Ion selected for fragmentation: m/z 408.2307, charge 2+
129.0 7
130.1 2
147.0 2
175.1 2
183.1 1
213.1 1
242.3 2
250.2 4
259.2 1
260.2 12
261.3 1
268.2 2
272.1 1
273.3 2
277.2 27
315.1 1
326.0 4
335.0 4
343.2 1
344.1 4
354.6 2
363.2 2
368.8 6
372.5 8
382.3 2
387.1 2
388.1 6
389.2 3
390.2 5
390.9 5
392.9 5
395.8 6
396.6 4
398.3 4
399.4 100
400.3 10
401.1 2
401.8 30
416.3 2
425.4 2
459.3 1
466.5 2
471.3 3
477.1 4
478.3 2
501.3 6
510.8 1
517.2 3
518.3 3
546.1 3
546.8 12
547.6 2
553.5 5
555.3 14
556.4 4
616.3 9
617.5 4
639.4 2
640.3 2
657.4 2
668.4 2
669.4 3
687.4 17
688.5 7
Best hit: (ac)-DELVGIK
Est. probability: 85%
Modifications: acetylation on the N-terminus
Formula: C36H62N8O13
Theoretical neutral mass: 814.4436 Da
Mass error: +3.9 ppm
Share of listed intensity explained: 29%
Bonds covered: 2 of 6
Ion assignments:
y(2)	260.2
parent-H2O(2+)	399.4
b(6)	669.4

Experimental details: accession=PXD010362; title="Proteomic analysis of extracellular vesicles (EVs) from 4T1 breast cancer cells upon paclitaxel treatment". Taxon: Mus musculus. Recorded for this sample: strain: 4T1; material: extracellular vesicles; treatment: vehicle (cremophor); time: 72 h; medium: EV-depleted medium with 5% FBS. The spectra were recorded on LTQ Orbitrap Elite. Expect fragment mass errors of up to 0.5 m/z.